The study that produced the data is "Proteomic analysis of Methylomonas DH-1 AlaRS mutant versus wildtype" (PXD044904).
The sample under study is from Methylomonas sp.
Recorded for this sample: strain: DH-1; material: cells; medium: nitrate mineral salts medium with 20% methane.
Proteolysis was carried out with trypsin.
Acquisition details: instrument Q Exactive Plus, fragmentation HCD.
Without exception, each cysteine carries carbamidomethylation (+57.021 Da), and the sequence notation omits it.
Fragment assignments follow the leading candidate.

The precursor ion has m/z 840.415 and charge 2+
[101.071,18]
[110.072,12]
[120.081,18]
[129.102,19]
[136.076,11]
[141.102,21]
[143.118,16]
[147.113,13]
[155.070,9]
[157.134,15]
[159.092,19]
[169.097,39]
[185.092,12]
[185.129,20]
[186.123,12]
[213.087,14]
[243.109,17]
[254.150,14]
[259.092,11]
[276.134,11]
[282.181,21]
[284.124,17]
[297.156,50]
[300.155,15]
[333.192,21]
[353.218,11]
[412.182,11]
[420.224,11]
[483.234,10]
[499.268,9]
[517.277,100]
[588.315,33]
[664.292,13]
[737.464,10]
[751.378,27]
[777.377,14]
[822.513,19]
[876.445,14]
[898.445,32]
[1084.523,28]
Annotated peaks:
y1	147.113
y2	333.192
y3	420.224
y4	517.277
y5	588.315
y6	751.378
y7	898.445
y8	1084.523
b2	185.129
b3	300.155
y1-H2O	129.102
y4-H2O	499.268
a2	157.134
int(PA-CO)	141.102
int(PA)	169.097
int(PS)	185.092
int(DP)	213.087
int(ADP)	284.124
int(PAQ)	297.156
int(DPAQ)	412.182
int(PAQW)	483.234
imm. Q	101.071
imm. F	120.081
imm. Y	136.076
imm. W	159.092
Top hit: LADPAQWFYAPSWK
Chance of being right: 99%
Mods: none
Formula: C83H110N18O20
Calculated mass: 1678.8144 Da
Explained intensity: 74%
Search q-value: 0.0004
Order not fixed by the main ion series: L1-A2, P4-Q6